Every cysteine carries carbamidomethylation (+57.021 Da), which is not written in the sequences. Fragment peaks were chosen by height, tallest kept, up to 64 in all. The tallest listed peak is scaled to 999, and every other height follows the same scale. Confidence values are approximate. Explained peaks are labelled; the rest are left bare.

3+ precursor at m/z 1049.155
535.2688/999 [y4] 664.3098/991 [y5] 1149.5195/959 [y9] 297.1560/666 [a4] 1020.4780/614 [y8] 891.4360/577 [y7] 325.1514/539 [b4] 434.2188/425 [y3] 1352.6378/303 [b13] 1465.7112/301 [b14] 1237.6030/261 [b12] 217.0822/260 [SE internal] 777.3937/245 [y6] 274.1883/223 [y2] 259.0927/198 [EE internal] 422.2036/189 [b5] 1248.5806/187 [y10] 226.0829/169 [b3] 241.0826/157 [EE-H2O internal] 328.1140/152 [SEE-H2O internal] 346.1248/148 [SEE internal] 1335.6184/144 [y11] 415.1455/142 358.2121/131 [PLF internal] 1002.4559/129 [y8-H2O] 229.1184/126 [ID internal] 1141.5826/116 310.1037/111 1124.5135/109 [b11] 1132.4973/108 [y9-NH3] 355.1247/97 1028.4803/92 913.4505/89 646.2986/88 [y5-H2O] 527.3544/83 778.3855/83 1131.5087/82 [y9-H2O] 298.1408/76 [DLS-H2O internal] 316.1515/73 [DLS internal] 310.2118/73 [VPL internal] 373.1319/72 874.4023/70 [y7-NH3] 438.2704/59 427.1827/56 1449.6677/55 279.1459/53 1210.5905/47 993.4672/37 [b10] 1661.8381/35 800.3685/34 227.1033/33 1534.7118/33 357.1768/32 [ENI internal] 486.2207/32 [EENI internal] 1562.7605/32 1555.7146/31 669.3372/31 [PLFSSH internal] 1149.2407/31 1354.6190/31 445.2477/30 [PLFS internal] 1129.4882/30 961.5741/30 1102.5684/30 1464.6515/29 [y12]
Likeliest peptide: AN(-nh3)GVPLFSSHMIDLSEESVEENIETCVR, more likely than not
Measured neutral mass: 3144.443 Da

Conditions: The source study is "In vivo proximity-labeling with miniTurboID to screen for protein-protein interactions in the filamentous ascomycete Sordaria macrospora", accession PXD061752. The sample was taken from Sordaria macrospora. Sample details: material: mycelium, biotin affinity-enriched proteins; medium: Biomalt maize medium. Protease for the digest: trypsin. The instrument was Q Exactive HF. Charge deconvolution was applied to those fragments whose charge was readable.